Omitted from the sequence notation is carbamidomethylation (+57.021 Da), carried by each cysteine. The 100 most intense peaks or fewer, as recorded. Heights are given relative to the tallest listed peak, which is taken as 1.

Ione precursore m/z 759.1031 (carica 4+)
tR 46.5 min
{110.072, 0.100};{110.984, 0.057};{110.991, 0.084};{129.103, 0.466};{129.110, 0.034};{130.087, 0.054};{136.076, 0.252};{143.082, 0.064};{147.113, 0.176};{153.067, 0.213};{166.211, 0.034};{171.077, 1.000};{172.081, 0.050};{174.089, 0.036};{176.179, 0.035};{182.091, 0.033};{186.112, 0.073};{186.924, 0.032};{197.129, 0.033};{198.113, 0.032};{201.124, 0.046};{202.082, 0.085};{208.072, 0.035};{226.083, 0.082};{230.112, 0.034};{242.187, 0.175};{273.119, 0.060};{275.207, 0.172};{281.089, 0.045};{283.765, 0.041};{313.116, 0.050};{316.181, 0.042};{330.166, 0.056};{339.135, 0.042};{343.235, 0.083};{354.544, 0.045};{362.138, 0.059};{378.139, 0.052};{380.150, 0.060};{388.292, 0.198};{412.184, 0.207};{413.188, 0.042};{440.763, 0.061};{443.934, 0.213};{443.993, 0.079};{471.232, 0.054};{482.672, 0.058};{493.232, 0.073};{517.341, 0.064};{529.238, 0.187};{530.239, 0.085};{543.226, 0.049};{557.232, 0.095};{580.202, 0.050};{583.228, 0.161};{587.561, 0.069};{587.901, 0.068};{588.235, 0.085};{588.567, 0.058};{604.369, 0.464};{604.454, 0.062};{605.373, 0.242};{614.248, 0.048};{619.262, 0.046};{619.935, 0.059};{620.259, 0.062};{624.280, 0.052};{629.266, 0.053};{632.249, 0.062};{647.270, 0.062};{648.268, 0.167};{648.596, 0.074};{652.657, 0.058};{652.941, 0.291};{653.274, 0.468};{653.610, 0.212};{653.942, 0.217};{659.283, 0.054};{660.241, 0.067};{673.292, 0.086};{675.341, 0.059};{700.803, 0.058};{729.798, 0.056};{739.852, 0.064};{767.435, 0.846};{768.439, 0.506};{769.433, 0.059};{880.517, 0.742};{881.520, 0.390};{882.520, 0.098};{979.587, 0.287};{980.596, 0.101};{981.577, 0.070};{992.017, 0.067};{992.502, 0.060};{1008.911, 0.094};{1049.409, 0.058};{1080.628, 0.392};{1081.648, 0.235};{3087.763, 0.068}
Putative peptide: ENSANCPM[Oxidation]MHQEHEELTVLYSELKK
Match confidence: 45%
Could also be: ENSANCPMM[Oxidation]HQEHEELTVLYSELKK 45%
The peaks do not settle the modification site.
From protein: Fc receptor-like protein 3 (FCRL3, Q96P31); Location: 673-697; Protein's organism: Homo sapiens
Annotated peaks (top candidate):
- H immonium, 110.072
- y_1-18, 129.103
- y_1-17, 130.087
- Y immonium, 136.076
- y_1, 147.113
- b_2-18, 226.083
- int NSA, 273.119
- y_2, 275.207
- b_3-18, 313.116
- int SEL, 330.166
- int YSE-18, 362.138
- int YSE, 380.150
- y_3, 388.292
- y_7(2+), 440.763
- int LYSE, 493.232
- y_4, 517.341
- y_5, 604.369
- y_5 iso1, 605.373
- y_6, 767.435
- y_6 iso1, 768.439
- y_7, 880.517
- y_7 iso1, 881.520
- y_7 iso2, 882.520
- y_8, 979.587
- y_8 iso1, 980.596
- y_16(2+), 992.017
- y_9, 1080.628

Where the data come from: The sample material stems from Homo sapiens. For digestion, trypsin was used. Frag. method: HCD.